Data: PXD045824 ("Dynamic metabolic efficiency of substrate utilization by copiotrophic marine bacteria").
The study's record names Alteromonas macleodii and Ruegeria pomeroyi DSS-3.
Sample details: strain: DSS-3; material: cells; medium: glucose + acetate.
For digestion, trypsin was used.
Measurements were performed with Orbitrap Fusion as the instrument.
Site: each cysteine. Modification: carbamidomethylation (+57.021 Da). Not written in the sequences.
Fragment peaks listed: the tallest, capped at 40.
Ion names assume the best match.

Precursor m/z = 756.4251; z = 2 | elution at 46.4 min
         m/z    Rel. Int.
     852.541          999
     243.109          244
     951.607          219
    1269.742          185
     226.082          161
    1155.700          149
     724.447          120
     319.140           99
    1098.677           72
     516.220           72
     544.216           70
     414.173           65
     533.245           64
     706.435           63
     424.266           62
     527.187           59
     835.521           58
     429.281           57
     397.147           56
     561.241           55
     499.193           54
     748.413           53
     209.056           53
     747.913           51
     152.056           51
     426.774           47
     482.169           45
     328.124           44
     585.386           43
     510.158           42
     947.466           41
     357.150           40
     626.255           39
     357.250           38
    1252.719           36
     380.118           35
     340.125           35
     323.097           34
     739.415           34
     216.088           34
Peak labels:
y4 429.281
y5 +R 585.386
y8 +PGI 852.541
y8++ 426.774
y9 +V 951.607
y10 +F 1098.677
y11 +G 1155.700
y12 +N 1269.742
b2 +NQ 243.109
b3 +N 357.150
b4 +G 414.173
b5 +F 561.241
y8-NH3 835.521
y12-NH3 1252.719
b2-NH3 226.082
b3-NH3 340.125
b4-NH3 397.147
b5-NH3 544.216
a5 533.245
precursor-NH3++ 747.913
int. NGF 319.140
int. PGIR 424.266
precursor-NH3++ iso1 748.413
Proposed sequence: NQNGFVPGIRPGKK, probability 99%
Modified residues: none
Chemical formula: C67H110N22O18
Intensity explained: 77%
Backbone bonds with an ion: 7 of 13
Neutral mass: 1510.836 Da
Order not shown by the fragments: N1-Q2, P7-I9, P11-K14